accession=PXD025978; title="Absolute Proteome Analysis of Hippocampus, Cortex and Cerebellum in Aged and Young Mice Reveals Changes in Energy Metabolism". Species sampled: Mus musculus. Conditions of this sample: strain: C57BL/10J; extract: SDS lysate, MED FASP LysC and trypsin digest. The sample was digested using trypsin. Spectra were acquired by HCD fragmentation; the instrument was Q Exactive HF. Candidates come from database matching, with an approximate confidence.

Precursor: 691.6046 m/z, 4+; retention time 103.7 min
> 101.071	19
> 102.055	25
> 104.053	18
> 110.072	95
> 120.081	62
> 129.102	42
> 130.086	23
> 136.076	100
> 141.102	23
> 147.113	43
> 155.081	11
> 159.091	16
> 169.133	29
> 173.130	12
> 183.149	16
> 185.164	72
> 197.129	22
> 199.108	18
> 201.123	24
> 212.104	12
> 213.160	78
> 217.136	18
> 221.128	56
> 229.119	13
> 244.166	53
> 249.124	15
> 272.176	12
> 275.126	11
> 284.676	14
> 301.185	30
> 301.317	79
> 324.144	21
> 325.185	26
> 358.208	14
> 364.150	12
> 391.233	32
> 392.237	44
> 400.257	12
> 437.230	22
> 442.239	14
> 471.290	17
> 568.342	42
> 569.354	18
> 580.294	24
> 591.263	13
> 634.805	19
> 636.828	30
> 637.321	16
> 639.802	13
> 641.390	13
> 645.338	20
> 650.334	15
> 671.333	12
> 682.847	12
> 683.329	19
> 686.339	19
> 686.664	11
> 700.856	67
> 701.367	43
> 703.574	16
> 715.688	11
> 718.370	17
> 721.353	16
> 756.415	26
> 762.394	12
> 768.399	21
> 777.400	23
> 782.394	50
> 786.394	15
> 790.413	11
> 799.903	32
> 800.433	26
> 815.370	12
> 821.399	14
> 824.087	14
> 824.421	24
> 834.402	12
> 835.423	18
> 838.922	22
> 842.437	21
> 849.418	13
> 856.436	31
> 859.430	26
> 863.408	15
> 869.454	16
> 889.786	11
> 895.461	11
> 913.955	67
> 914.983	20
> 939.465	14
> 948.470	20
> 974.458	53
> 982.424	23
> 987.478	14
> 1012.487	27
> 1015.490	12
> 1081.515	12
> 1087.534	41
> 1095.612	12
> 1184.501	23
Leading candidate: TPPQRPPPQGCLQYILDCN[+0.9840]GIAVGPK
Confidence in the match: 98%
Modifications: deamidation on N19 | Calculated monoisotopic mass: 2762.3884 Da | Error: +0.3 ppm | Backbone bonds with an ion: 15 of 25 | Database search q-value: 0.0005 | From protein: Isoform IIb of Synapsin-2 (Syn2, Q64332-2) | Protein positions: 449-474 | Neutral mass: 2762.389 Da | Order not fixed by the main ion series: T1-P2, P3-C11, G20-I21
Matched peaks:
mz,ion
101.071,Q immonium
129.102,y1-H2O+
130.086,y1-NH3+
136.076,Y immonium
147.113,y1+
199.108,b2+
244.166,y2+
301.185,y3+
325.185,int(AVGP)
400.257,y4+
471.290,y5+
580.294,b11++
636.828,b12++
641.390,y7+
700.856,b13++
756.415,y8+
782.394,b14++
838.922,b15++
859.430,y9+
895.461,b16++
974.458,y10+
1081.515,b20-H2O++
1087.534,y11+